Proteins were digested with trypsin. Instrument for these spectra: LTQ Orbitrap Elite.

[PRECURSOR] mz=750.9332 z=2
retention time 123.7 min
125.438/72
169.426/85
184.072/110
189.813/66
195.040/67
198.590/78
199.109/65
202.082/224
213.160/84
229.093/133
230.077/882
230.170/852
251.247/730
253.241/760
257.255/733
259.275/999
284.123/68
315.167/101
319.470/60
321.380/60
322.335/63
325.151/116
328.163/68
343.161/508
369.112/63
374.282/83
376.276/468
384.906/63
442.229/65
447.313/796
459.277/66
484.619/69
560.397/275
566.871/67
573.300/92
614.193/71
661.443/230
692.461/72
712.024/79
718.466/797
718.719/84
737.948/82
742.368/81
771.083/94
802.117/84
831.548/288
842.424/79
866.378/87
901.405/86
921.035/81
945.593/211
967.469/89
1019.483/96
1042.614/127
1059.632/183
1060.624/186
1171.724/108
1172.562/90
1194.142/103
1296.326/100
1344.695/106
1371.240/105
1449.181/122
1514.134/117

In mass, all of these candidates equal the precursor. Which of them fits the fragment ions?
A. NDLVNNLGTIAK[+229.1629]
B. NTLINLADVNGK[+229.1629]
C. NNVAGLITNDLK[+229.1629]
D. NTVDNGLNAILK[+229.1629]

Answer: A
The number of matched b and y ions is 11 for A, 1 for B, 3 for C and 2 for D.

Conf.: almost certain, 99%
Peak labels:
202.082  a2
213.160  internal-LV
229.093  internal-NN
230.077  b2
230.170  whole tag
315.167  a3
325.151  b3-H2O
328.163  internal-VNN
343.161  b3
376.276  y1
442.229  b4
447.313  y2
560.397  y3
661.443  y4
718.466  y5
831.548  y6
945.593  y7
1042.614  y8-NH3
1059.632  y8